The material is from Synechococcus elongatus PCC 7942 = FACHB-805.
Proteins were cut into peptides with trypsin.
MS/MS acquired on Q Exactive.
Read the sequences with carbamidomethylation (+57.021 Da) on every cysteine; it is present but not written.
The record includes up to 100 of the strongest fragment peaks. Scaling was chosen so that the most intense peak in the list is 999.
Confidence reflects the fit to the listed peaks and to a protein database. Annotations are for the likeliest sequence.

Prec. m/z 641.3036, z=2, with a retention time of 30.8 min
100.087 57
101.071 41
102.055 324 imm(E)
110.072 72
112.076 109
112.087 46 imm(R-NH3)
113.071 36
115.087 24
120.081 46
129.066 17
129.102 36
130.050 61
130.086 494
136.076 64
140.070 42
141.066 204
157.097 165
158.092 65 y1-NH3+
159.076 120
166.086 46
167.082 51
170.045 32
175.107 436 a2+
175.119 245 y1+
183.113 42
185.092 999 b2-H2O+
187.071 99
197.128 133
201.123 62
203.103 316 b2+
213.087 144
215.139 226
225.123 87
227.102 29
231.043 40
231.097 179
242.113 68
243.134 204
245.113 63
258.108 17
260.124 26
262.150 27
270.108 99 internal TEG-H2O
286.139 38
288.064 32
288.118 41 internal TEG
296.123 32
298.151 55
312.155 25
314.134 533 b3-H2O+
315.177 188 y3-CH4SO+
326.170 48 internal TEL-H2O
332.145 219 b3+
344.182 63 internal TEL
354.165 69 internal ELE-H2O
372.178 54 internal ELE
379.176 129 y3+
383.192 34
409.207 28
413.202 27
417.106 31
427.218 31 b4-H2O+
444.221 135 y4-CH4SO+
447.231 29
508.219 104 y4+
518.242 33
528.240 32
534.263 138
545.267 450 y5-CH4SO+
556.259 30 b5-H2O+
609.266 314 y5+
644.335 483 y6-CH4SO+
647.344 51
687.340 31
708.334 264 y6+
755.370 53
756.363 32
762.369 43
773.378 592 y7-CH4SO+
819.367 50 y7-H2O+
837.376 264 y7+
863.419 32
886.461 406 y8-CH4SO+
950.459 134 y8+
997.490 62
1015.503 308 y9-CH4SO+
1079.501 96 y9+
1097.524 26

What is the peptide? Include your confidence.
TTELEVTEGM[Oxidation]R, very strong